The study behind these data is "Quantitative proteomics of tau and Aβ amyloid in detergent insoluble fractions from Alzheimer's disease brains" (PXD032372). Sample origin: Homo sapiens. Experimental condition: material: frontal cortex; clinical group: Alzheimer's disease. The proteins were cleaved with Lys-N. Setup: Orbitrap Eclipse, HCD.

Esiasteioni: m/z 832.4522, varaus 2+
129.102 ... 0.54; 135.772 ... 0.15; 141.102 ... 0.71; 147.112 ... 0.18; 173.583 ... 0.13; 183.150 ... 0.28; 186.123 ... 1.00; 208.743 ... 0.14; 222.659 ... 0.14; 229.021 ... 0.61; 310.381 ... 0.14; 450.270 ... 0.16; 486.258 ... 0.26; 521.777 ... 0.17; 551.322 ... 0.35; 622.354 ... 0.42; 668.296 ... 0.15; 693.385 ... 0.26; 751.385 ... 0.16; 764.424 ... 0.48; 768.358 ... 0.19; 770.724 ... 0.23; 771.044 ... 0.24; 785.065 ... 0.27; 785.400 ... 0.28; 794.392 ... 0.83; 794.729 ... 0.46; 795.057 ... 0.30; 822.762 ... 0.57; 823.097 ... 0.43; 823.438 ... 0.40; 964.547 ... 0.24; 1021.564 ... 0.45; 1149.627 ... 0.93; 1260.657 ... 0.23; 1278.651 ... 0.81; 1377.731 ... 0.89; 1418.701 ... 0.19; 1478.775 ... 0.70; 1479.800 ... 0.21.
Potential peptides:
1. K[Carbamidomethyl]TVEGAGSIAAATGFVK | 55%
2. [Carbamidomethyl]-KTVEGAGSIAAATGFVK | 35%
Too few site-determining ions to place the modification firmly.
Explained peaks (first sequence): 129.102 -> y1-18, 147.112 -> y1, 450.270 -> y4, 486.258 -> b10^2, 521.777 -> b11^2, 551.322 -> y5, 622.354 -> y6, 693.385 -> y7, 764.424 -> y8, 823.438 -> parent-18^2, 964.547 -> y10, 1021.564 -> y11, 1149.627 -> y13, 1260.657 -> y14-18, 1278.651 -> y14, 1377.731 -> y15, 1478.775 -> y16